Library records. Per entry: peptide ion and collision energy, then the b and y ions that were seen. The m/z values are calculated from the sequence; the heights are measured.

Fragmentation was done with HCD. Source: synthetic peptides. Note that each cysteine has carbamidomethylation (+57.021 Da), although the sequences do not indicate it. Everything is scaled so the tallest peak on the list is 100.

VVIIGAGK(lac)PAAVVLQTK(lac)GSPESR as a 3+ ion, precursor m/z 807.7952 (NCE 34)
175.119 [16] y1
199.144 [69] b2
262.151 [28] y2
312.228 [46] b3
405.758 [3] b8(2+)
416.712 [4] y7(2+)
425.312 [9] b4
467.235 [3] y8(2+)
482.334 [5] b5
488.246 [56] y4
489.803 [6] b10(2+)
525.321 [4] b11(2+)
553.371 [9] b6
575.278 [25] y5
610.392 [4] b7
632.300 [100] y6
806.439 [4] y15(2+)
810.508 [36] b8
832.416 [48] y7
933.464 [81] y8
978.598 [5] b10
1049.635 [20] b11
1061.522 [67] y9
1148.704 [9] b12
1174.606 [54] y10
1247.772 [2] b13
1273.675 [39] y11
1372.743 [12] y12
1443.780 [7] y13
1514.817 [4] y14
1611.870 [29] y15

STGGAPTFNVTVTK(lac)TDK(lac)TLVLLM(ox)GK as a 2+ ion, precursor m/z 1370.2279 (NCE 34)
147.113 [25] y1
204.134 [18] y2
351.170 [79] y3
374.167 [43] b5
464.254 [68] y4
577.338 [100] y5
676.406 [36] y6
932.447 [26] b10
1306.729 [23] y11

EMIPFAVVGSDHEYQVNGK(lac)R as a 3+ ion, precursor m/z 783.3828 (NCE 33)
175.119 [50] y1
261.090 [100] b2
375.235 [13] y2
432.257 [10] y3
546.299 [25] y4
601.799 [12] y9(2+)
645.368 [17] y5
731.339 [44] y12(2+)
773.426 [17] y6
780.874 [57] y13(2+)
788.401 [17] b7
830.408 [32] y14(2+)
865.926 [58] y15(2+)
936.490 [48] y7
939.461 [30] y16(2+)
987.987 [71] y17(2+)
1065.532 [31] y8
1202.591 [35] y9
1317.618 [15] y10
1404.650 [11] y11
1461.672 [61] y12
1560.740 [31] y13
1659.808 [6] y14

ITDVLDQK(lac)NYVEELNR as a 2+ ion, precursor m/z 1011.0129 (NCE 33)
175.119 [40] y1
215.139 [27] b2
289.162 [14] y2
330.166 [56] b3
402.246 [17] y3
429.234 [28] b4
531.289 [23] y4
542.318 [8] b5
660.331 [35] y5
759.400 [33] y6
785.404 [6] b7
922.463 [33] y7
1036.506 [59] y8
1236.622 [56] y9
1364.680 [43] y10
1479.707 [100] y11
1592.792 [43] y12
1806.887 [9] y14

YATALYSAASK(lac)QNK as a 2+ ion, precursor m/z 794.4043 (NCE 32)
147.113 [7] y1
235.108 [47] b2
261.156 [16] y2
336.155 [37] b3
389.214 [19] y3
407.193 [19] b4
520.277 [14] b5
534.770 [1] y9(2+)
589.330 [15] y4
591.312 [1] y10(2+)
626.830 [1] y11(2+)
676.362 [33] y5
677.354 [9] y12(2+)
683.340 [2] b6
721.352 [1] b13(2+)
747.400 [34] y6
770.372 [1] b7
818.437 [30] y7
905.469 [82] y8
912.446 [1] b9
999.478 [1] b10
1068.532 [100] y9
1181.616 [34] y10
1252.653 [13] y11
1353.701 [6] y12
1424.738 [3] y13

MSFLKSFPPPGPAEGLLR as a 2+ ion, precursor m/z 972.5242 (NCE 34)
175.119 [3] y1
288.203 [1] y2
455.261 [3] y9(2+)
458.309 [5] y4
503.788 [10] y10(2+)
552.314 [10] y11(2+)
587.351 [1] y5
733.412 [3] y14(2+)
755.441 [2] y7
812.462 [2] y8
909.515 [9] y9
1006.568 [14] y10
1103.621 [100] y11
1250.689 [7] y12
1337.721 [13] y13

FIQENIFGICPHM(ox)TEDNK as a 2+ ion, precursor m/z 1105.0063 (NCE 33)
147.113 [15] y1
261.156 [95] y2
261.160 [95] b2
376.183 [26] y3
389.218 [91] b3
505.225 [16] y4
518.261 [41] b4
606.273 [37] y5
632.304 [66] b5
745.388 [55] b6
753.308 [34] y6
890.367 [33] y7
987.420 [100] y8
1317.556 [15] y11